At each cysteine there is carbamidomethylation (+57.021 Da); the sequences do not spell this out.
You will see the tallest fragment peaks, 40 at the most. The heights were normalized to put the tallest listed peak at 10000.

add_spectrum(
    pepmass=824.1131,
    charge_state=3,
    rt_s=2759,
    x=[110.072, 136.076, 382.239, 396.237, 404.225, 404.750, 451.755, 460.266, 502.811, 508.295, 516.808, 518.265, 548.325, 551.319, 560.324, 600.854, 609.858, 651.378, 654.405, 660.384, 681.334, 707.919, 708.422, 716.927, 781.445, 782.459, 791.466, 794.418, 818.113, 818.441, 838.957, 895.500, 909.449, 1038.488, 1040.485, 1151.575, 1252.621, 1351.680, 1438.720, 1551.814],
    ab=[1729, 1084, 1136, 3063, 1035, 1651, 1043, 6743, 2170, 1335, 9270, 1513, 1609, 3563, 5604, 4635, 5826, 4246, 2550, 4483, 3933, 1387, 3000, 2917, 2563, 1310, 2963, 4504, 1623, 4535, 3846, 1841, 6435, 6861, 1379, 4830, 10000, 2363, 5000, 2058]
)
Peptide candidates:
* RGKNVVHQLSVTLEDLYNGATR, 99%
Modifications: none | Formula: C106H176N34O34 | Cleavages seen: 13 of 21 | Protein: DnaJ homolog subfamily A member 1 (DNAJA1, P31689) | Protein's organism: Homo sapiens | Order not fixed by the main ion series: R1-V6, G19-R22
Fragment assignments:
404.225 y4
518.265 y5
681.334 y6
794.418 y7
909.449 y8
1038.488 y9
1151.575 y10
1252.621 y11
1351.680 y12
1438.720 y13
1551.814 y14
654.405 b6
791.466 b7
396.237 b7 2+
460.266 b8 2+
516.808 b9 2+
560.324 b10 2+
609.858 b11 2+
660.384 b12 2+
716.927 b13 2+
781.445 b14 2+
838.957 b15 2+
895.500 b16 2+
451.755 b8-NH3 2+
508.295 b9-NH3 2+
551.319 b10-H2O 2+
600.854 b11-H2O 2+
651.378 b12-H2O 2+
707.919 b13-H2O 2+
818.113 precursor-H2O 3+
818.441 precursor-NH3 3+
110.072 immonium H
136.076 immonium Y

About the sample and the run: The sample was taken from Homo sapiens. The peptides come from proteins digested with trypsin. Fragmentation used: HCD.